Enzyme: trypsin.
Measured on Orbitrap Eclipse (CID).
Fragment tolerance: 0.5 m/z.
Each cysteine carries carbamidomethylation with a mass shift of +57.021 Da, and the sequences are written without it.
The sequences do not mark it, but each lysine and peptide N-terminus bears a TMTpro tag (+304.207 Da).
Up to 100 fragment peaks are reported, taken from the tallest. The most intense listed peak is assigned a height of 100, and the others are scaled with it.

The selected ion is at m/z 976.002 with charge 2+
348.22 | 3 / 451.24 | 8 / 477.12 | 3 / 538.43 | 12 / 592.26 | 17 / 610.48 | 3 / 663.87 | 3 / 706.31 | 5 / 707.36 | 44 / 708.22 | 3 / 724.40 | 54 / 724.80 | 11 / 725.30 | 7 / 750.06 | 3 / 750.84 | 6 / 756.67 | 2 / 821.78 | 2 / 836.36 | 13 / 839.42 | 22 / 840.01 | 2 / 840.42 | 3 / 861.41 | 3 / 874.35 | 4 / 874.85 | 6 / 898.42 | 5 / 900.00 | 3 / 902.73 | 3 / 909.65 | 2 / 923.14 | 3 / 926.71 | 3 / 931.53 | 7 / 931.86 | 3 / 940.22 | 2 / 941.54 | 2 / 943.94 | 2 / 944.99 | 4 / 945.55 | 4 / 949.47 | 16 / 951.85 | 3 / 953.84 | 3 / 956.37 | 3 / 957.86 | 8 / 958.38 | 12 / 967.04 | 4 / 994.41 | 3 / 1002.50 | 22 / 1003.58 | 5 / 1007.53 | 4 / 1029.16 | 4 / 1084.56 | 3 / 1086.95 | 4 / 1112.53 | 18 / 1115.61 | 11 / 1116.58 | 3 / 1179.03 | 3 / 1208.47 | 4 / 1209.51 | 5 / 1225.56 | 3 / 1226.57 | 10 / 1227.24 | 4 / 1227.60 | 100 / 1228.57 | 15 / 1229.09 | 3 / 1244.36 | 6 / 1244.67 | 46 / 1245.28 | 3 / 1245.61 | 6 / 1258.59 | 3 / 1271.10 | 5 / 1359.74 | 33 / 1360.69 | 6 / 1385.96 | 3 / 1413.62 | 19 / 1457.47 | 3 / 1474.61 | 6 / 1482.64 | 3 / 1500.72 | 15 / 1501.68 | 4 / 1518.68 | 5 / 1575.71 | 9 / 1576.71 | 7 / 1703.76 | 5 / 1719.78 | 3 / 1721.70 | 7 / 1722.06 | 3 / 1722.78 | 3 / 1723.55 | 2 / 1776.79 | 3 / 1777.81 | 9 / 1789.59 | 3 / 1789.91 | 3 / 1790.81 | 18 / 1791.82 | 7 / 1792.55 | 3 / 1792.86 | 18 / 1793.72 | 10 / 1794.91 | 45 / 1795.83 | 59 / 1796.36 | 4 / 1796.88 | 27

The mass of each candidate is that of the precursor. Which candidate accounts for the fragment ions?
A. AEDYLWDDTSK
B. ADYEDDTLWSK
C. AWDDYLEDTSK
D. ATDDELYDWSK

The answer is D, ATDDELYDWSK. How many b and y ions match? 5 for A, 8 for B, 5 for C and 19 for D.

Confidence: 0.99
Peak labels: 1227.60 is b8, 724.40 is y3, 1244.67 is y7, 707.36 is b4, 1359.74 is y8, 1002.50 is y5, 839.42 is y4, 1413.62 is b9, 1112.53 is b7, 592.26 is b3, 949.47 is b6, 1500.72 is b10, 1228.57 is b8 isotope, 836.36 is b5, 538.43 is y2, 1115.61 is y6, 1226.57 is y7-H2O, 1575.71 is y10, 451.24 is y1, 1576.71 is y10 isotope, 931.53 is b6-H2O, 1360.69 is y8 isotope, 1474.61 is y9, 1003.58 is y5 isotope, 1209.51 is b8-H2O, 1501.68 is b10 isotope, 967.04 is prec-H2O++, 1482.64 is b10-H2O, 1084.56 is a7, 348.22 is a1, 1116.58 is y6 isotope, 708.22 is b4 isotope